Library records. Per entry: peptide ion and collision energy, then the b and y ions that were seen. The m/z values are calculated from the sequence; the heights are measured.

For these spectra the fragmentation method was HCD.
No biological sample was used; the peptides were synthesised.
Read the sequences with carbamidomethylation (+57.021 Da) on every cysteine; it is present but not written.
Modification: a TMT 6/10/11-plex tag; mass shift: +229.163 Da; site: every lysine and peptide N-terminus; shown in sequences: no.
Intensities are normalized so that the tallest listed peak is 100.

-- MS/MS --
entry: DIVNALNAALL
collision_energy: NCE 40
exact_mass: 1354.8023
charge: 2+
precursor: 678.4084
mz 132.10 | intensity 2 | label y_1; mz 245.19 | intensity 9 | label y_2; mz 345.20 | intensity 8 | label b_1; mz 458.28 | intensity 22 | label b_2; mz 557.35 | intensity 26 | label b_3
mz 671.39 | intensity 68 | label b_4; mz 742.43 | intensity 100 | label b_5; mz 855.51 | intensity 27 | label b_6; mz 969.56 | intensity 10 | label b_7; mz 1040.59 | intensity 4 | label b_8
mz 1111.63 | intensity 2 | label b_9

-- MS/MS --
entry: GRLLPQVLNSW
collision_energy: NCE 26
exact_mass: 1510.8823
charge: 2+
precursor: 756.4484
mz 205.10 | intensity 9 | label y_1; mz 292.13 | intensity 22 | label y_2; mz 406.17 | intensity 8 | label y_3; mz 443.29 | intensity 3 | label b_2; mz 447.79 | intensity 8 | label b_6²⁺
mz 497.32 | intensity 23 | label b_7²⁺; mz 519.26 | intensity 6 | label y_4; mz 553.87 | intensity 44 | label b_8²⁺; mz 556.38 | intensity 4 | label b_3; mz 610.89 | intensity 84 | label b_9²⁺
mz 618.32 | intensity 3 | label y_5; mz 654.40 | intensity 100 | label b_10²⁺; mz 669.46 | intensity 41 | label b_4; mz 766.51 | intensity 2 | label b_5; mz 843.44 | intensity 30 | label y_7
mz 894.57 | intensity 9 | label b_6; mz 956.52 | intensity 2 | label y_8; mz 993.64 | intensity 22 | label b_7; mz 1106.72 | intensity 28 | label b_8; mz 1220.77 | intensity 15 | label b_9
mz 1307.80 | intensity 4 | label b_10

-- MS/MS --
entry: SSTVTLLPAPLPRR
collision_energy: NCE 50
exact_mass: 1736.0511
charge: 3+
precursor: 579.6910
mz 175.12 | intensity 45 | label y_1; mz 214.64 | intensity 3 | label y_3²⁺; mz 271.18 | intensity 3 | label y_4²⁺; mz 317.20 | intensity 16 | label b_1; mz 319.71 | intensity 9 | label y_5²⁺
mz 355.23 | intensity 4 | label y_6²⁺; mz 403.75 | intensity 2 | label y_7²⁺; mz 404.23 | intensity 24 | label b_2; mz 428.27 | intensity 9 | label y_3; mz 505.28 | intensity 100 | label b_3
mz 541.36 | intensity 2 | label y_4; mz 604.35 | intensity 75 | label b_4; mz 638.41 | intensity 8 | label y_5; mz 667.42 | intensity 2 | label y_12²⁺; mz 705.40 | intensity 60 | label b_5
mz 709.45 | intensity 3 | label y_6; mz 806.50 | intensity 9 | label y_7; mz 818.48 | intensity 7 | label b_6

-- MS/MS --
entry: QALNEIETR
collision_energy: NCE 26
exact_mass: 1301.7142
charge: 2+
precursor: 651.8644
mz 175.12 | intensity 17 | label y_1; mz 276.17 | intensity 100 | label y_2; mz 358.23 | intensity 24 | label b_1; mz 405.21 | intensity 2 | label y_3; mz 429.27 | intensity 12 | label b_2
mz 518.29 | intensity 25 | label y_4; mz 542.35 | intensity 9 | label b_3; mz 647.34 | intensity 2 | label y_5; mz 656.39 | intensity 8 | label b_4; mz 761.38 | intensity 8 | label y_6
mz 785.44 | intensity 42 | label b_5; mz 874.46 | intensity 11 | label y_7; mz 898.52 | intensity 17 | label b_6; mz 945.50 | intensity 27 | label y_8; mz 1027.56 | intensity 90 | label b_7
mz 1128.61 | intensity 14 | label b_8

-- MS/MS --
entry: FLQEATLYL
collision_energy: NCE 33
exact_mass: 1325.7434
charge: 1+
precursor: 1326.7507
mz 295.17 | intensity 3 | label y_2; mz 377.24 | intensity 50 | label b_1; mz 490.32 | intensity 49 | label b_2; mz 618.38 | intensity 57 | label b_3; mz 747.42 | intensity 89 | label b_4
mz 818.46 | intensity 78 | label b_5; mz 919.51 | intensity 100 | label b_6; mz 1032.59 | intensity 52 | label b_7; mz 1195.66 | intensity 27 | label b_8

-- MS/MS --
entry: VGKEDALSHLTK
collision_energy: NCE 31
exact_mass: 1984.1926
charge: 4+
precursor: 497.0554
mz 364.24 | intensity 19 | label y_4²⁺; mz 376.28 | intensity 19 | label y_1; mz 407.75 | intensity 6 | label y_5²⁺; mz 465.94 | intensity 42 | label b_9³⁺; mz 477.32 | intensity 100 | label y_2
mz 494.30 | intensity 36 | label b_5²⁺; mz 499.81 | intensity 6 | label y_7²⁺; mz 503.63 | intensity 14 | label b_10³⁺; mz 529.82 | intensity 22 | label b_6²⁺; mz 537.32 | intensity 6 | label b_11³⁺
mz 586.36 | intensity 31 | label b_7²⁺; mz 590.41 | intensity 42 | label y_3; mz 629.87 | intensity 81 | label b_8²⁺; mz 698.40 | intensity 14 | label b_9²⁺